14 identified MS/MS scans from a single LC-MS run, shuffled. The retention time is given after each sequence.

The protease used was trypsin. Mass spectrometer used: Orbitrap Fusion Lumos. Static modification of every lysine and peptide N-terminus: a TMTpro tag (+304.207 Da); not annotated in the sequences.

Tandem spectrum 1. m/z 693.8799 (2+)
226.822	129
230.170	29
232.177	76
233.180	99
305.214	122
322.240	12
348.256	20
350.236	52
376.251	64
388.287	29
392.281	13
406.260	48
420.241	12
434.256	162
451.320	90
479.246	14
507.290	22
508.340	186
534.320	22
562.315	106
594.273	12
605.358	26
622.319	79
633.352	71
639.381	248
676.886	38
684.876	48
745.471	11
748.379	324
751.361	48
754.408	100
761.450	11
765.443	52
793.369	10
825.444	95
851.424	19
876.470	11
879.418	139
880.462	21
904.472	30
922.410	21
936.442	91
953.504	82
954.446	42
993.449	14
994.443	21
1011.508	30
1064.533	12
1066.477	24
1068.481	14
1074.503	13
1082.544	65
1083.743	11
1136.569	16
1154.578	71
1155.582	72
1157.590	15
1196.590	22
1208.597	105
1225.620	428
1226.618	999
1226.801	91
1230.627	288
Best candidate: EQADMGK
P(correct): 99%
Ions assigned: 451.32 (y1), 508.34 (y2), 639.38 (y3), 754.41 (y4), 825.44 (y5), 953.50 (y6), 434.26 (b1), 562.32 (b2), 633.35 (b3), 748.38 (b4), 879.42 (b5), 936.44 (b6), 406.26 (a1), 534.32 (a2), 605.36 (a3), 851.42 (a5), 684.88 (parent-H2O^2), 305.21 (whole tag)
Further peaks fit a co-eluting peptide: AMDEQGK/2 at m/z 693.88, with 507.29 (b2), 622.32 (b3), 751.36 (b4), 765.44 (y4), 1011.51 (y6)
Retention time: 39.8 min

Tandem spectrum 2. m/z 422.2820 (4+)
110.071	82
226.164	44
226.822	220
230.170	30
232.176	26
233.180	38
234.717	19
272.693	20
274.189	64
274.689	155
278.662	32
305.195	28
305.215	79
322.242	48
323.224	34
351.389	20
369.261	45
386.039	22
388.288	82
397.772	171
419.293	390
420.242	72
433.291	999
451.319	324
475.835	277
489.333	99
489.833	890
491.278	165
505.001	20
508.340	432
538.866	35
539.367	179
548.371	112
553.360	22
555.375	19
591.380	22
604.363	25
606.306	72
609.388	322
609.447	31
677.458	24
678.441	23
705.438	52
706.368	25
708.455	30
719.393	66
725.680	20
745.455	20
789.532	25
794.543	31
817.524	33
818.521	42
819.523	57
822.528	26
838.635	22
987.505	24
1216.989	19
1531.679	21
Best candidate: KGAIVTGK
P(correct): 99%
Ions assigned: 451.32 (y1), 226.16 (y1^2), 508.34 (y2), 609.39 (y3), 305.20 (y3^2), 708.46 (y4), 369.26 (b1^2), 794.54 (b2), 397.77 (b2^2), 433.29 (b3^2), 489.83 (b4^2), 539.37 (b5^2), 591.38 (y3-H2O), 305.22 (whole tag)
Retention time: 49.6 min

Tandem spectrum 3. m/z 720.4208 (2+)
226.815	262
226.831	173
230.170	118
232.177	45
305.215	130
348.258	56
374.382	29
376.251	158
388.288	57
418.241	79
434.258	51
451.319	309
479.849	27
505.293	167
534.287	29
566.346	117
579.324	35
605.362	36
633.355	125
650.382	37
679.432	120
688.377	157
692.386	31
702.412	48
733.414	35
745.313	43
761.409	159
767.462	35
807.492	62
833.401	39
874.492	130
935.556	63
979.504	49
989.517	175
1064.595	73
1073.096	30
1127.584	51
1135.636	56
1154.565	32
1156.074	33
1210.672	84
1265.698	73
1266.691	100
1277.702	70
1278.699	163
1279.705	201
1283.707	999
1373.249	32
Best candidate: AEQQLDK
P(correct): 99%
Ions assigned: 451.32 (y1), 566.35 (y2), 679.43 (y3), 807.49 (y4), 935.56 (y5), 1064.60 (y6), 376.25 (b1), 505.29 (b2), 633.36 (b3), 761.41 (b4), 874.49 (b5), 989.52 (b6), 348.26 (a1), 605.36 (a3), 733.41 (a4), 305.22 (whole tag)
Retention time: 42.9 min

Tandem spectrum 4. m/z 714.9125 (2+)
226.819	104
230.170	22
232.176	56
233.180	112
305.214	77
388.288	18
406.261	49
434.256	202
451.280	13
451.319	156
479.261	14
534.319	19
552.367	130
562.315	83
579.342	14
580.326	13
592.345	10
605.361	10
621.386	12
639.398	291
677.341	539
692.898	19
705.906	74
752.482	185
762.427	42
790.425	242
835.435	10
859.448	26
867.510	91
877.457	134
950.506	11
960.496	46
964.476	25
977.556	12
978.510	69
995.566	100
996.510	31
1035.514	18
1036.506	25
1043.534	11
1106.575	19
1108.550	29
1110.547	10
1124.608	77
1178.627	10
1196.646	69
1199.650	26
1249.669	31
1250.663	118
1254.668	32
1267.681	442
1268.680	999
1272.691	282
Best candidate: EQDISTK
P(correct): 99%
Ions assigned: 451.32 (y1), 552.37 (y2), 639.40 (y3), 752.48 (y4), 867.51 (y5), 995.57 (y6), 434.26 (b1), 562.32 (b2), 677.34 (b3), 790.43 (b4), 877.46 (b5), 978.51 (b6), 621.39 (y3-H2O), 977.56 (y6-H2O), 859.45 (b5-H2O), 960.50 (b6-H2O), 406.26 (a1), 534.32 (a2), 762.43 (a4), 950.51 (a6), 705.91 (parent-H2O^2), 305.21 (whole tag)
Retention time: 41.4 min

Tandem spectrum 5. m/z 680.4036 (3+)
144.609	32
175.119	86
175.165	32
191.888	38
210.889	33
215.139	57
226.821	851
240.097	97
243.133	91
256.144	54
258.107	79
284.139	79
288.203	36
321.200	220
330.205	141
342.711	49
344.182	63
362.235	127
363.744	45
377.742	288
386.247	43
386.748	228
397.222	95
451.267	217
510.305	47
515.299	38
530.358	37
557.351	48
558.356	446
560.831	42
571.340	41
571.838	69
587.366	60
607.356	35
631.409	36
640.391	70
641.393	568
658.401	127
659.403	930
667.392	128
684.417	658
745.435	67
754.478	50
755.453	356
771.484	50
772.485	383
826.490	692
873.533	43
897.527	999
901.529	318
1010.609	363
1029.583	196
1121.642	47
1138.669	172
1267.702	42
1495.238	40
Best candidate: GPVTLEQLAAAPWILR
P(correct): 99%
Ions assigned: 175.12 (y1), 288.20 (y2), 587.37 (y4), 684.42 (y5), 342.71 (y5^2), 755.45 (y6), 826.49 (y7), 897.53 (y8), 1010.61 (y9), 1138.67 (y10), 1267.70 (y11), 362.24 (b1), 558.36 (b3), 659.40 (b4), 772.49 (b5), 901.53 (b6), 1029.58 (b7), 667.39 (y5-NH3), 1121.64 (y10-NH3), 641.39 (b4-H2O), 754.48 (b5-H2O), 530.36 (a3), 631.41 (a4), 873.53 (a6), 215.14 (internal TL), 240.10 (internal EQ-H2O), 243.13 (internal LE), 256.14 (internal PW-CO), 258.11 (internal EQ), 284.14 (internal PW), 344.18 (internal TLE), 397.22 (internal PWI), 510.31 (internal PWIL)
Retention time: 92.5 min

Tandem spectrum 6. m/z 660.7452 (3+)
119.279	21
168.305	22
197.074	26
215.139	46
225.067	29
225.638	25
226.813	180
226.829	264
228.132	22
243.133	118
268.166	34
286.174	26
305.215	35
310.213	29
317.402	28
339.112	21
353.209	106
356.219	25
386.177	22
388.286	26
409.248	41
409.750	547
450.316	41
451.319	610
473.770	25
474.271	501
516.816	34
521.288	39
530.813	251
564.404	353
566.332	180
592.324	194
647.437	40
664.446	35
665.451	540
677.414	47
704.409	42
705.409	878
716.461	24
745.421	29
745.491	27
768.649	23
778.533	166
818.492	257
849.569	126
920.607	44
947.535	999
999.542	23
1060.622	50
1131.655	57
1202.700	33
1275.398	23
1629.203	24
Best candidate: TDALLEIAAITLK
P(correct): 99%
Ions assigned: 451.32 (y1), 564.40 (y2), 665.45 (y3), 778.53 (y4), 849.57 (y5), 920.61 (y6), 521.29 (b2), 592.32 (b3), 705.41 (b4), 818.49 (b5), 947.54 (b6), 1060.62 (b7), 1131.66 (b8), 1202.70 (b9), 647.44 (y3-H2O), 677.41 (a4), 215.14 (internal IT), 243.13 (internal LE), 268.17 (internal AIT-H2O), 286.17 (internal AIT), 356.22 (internal LLE), 305.22 (whole tag)
Retention time: 94.9 min

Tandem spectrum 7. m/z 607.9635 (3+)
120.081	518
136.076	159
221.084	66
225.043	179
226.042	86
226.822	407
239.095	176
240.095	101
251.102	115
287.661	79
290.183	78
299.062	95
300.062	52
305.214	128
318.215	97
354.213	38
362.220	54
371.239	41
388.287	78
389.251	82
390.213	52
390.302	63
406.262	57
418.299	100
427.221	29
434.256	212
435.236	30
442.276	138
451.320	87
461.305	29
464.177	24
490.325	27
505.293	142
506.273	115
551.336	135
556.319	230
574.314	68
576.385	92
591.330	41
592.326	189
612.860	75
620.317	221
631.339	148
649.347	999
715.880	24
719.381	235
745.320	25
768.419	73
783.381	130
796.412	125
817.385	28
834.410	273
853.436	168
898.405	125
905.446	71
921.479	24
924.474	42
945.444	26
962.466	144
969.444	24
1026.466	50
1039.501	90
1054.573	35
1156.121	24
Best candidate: EASGFGADYNAM[Oxidation]IR
P(correct): 99%
Ions assigned: 435.24 (y3), 506.27 (y4), 620.32 (y5), 783.38 (y6), 898.41 (y7), 969.44 (y8), 1026.47 (y9), 434.26 (b1), 505.29 (b2), 592.33 (b3), 649.35 (b4), 796.41 (b5), 853.44 (b6), 924.47 (b7), 1039.50 (b8), 371.24 (y3-CH4SO), 442.28 (y4-CH4SO), 556.32 (y5-CH4SO), 719.38 (y6-CH4SO), 834.41 (y7-CH4SO), 905.45 (y8-CH4SO), 962.47 (y9-CH4SO), 574.31 (b3-H2O), 631.34 (b4-H2O), 406.26 (a1), 768.42 (a5), 464.18 (internal ADYN), 120.08 (immonium F), 136.08 (immonium Y), 305.21 (whole tag)
Retention time: 54.6 min

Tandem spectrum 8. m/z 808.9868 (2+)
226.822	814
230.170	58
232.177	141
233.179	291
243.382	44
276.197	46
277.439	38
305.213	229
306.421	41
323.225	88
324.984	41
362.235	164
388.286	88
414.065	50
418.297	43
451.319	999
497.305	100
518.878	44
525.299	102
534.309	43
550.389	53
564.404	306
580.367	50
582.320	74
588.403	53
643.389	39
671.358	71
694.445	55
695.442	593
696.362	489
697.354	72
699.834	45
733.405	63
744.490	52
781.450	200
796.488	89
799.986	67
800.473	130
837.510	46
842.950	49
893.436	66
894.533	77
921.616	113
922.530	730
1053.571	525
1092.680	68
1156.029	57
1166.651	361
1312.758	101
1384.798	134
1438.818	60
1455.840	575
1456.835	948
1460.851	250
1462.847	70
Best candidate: GYGNLIMIK
P(correct): 99%
Ions assigned: 451.32 (y1), 564.40 (y2), 695.44 (y3), 921.62 (y5), 1092.68 (y7), 362.24 (b1), 525.30 (b2), 582.32 (b3), 696.36 (b4), 922.53 (b6), 1053.57 (b7), 1166.65 (b8), 497.31 (a2), 894.53 (a6), 799.99 (parent-H2O^2), 800.47 (parent-NH3^2), 305.21 (whole tag)
Retention time: 78.6 min

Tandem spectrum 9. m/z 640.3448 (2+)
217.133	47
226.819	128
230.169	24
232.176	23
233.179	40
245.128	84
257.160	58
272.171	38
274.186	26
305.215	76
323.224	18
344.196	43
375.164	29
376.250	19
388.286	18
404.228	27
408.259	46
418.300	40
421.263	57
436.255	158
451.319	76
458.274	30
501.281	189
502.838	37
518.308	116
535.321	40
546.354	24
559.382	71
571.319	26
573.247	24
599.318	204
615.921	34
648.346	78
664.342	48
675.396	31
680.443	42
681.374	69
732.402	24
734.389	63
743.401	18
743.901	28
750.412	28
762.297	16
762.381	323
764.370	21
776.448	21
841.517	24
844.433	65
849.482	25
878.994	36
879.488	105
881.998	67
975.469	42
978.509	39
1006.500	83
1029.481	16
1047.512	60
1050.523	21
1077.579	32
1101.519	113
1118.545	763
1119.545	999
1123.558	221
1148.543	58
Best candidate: MYYPFVR
P(correct): 99%
Ions assigned: 274.19 (y2), 518.31 (y4), 681.37 (y5), 844.43 (y6), 436.26 (b1), 599.32 (b2), 762.38 (b3), 1006.50 (b5), 257.16 (y2-NH3), 404.23 (y3-NH3), 501.28 (y4-NH3), 664.34 (y5-NH3), 408.26 (a1), 571.32 (a2), 734.39 (a3), 978.51 (a5), 344.20 (internal PFV), 305.22 (whole tag)
Retention time: 73.9 min

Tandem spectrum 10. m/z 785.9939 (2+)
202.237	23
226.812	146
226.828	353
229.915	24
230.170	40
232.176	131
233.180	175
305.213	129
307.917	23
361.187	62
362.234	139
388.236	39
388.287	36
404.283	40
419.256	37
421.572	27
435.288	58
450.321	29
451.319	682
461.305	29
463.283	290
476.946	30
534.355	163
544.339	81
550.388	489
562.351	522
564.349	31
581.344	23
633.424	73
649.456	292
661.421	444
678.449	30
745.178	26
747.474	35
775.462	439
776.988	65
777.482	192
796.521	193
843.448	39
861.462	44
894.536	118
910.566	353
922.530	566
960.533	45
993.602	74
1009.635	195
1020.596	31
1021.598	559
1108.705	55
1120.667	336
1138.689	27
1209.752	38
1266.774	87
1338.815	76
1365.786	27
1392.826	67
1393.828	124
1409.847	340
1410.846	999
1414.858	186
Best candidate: GTVVNFVVK
P(correct): 99%
Ions assigned: 451.32 (y1), 550.39 (y2), 649.46 (y3), 796.52 (y4), 910.57 (y5), 1009.64 (y6), 1108.71 (y7), 1209.75 (y8), 362.23 (b1), 463.28 (b2), 562.35 (b3), 661.42 (b4), 775.46 (b5), 922.53 (b6), 1021.60 (b7), 1120.67 (b8), 544.34 (b3-H2O), 435.29 (a2), 534.36 (a3), 633.42 (a4), 894.54 (a6), 993.60 (a7), 776.99 (parent-H2O^2), 777.48 (parent-NH3^2), 361.19 (internal VNF), 305.21 (whole tag)
Retention time: 74.0 min

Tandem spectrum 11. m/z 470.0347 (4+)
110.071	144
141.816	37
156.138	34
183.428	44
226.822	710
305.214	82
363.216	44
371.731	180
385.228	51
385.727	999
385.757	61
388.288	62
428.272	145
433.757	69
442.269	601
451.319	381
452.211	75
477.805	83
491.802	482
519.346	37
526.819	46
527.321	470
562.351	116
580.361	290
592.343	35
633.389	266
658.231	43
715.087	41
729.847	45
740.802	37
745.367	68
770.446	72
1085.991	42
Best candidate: ITNHLVAMIEK
P(correct): 99%
Ions assigned: 451.32 (y1), 580.36 (y2), 519.35 (b2), 633.39 (b3), 770.45 (b4), 385.73 (b4^2), 442.27 (b5^2), 491.80 (b6^2), 527.32 (b7^2), 562.35 (y2-H2O), 433.76 (b5-NH3^2), 110.07 (immonium H), 305.21 (whole tag)
Retention time: 78.0 min

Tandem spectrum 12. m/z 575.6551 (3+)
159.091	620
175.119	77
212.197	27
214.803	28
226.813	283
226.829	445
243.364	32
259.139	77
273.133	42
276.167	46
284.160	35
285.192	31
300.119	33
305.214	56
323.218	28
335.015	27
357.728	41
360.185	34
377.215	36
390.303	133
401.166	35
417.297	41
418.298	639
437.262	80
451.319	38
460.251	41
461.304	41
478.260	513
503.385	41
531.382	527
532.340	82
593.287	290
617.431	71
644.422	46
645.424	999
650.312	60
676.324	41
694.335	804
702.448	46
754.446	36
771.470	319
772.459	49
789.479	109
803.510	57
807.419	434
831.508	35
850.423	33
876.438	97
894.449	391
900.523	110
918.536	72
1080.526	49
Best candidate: LINWSLTDTTTR
P(correct): 99%
Ions assigned: 175.12 (y1), 276.17 (y2), 377.22 (y3), 478.26 (y4), 593.29 (y5), 694.34 (y6), 807.42 (y7), 894.45 (y8), 1080.53 (y9), 418.30 (b1), 531.38 (b2), 645.42 (b3), 831.51 (b4), 918.54 (b5), 259.14 (y2-NH3), 360.19 (y3-NH3), 460.25 (y4-H2O), 676.32 (y6-H2O), 876.44 (y8-H2O), 900.52 (b5-H2O), 390.30 (a1), 503.39 (a2), 617.43 (a3), 803.51 (a4), 159.09 (immonium W), 305.21 (whole tag)
Retention time: 81.2 min

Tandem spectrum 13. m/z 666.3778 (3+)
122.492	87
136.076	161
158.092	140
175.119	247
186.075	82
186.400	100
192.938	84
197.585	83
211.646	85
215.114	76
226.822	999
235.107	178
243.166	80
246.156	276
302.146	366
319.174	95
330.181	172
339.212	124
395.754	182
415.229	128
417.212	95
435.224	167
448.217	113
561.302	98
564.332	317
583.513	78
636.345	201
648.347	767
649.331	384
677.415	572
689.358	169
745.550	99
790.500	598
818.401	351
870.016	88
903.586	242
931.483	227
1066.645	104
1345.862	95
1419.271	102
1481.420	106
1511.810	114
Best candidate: TSAILLYLEQLSDAR
P(correct): 99%
Ions assigned: 175.12 (y1), 246.16 (y2), 448.22 (y4), 561.30 (y5), 689.36 (y6), 818.40 (y7), 931.48 (y8), 564.33 (b3), 677.42 (b4), 790.50 (b5), 903.59 (b6), 1066.65 (b7), 158.09 (y1-NH3), 136.08 (immonium Y)
Retention time: 93.6 min

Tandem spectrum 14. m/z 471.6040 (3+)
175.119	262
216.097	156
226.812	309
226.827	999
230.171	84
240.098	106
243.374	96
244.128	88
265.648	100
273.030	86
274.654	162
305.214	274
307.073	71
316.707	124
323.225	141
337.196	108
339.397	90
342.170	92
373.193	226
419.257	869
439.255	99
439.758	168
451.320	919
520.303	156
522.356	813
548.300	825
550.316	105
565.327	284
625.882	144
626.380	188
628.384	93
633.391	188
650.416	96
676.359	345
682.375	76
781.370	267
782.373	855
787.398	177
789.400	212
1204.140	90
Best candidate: NEQSQAK
P(correct): 98%
Ions assigned: 451.32 (y1), 522.36 (y2), 650.42 (y3), 419.26 (b1), 548.30 (b2), 676.36 (b3), 633.39 (y3-NH3), 520.30 (a2), 305.21 (whole tag)
Retention time: 28.2 min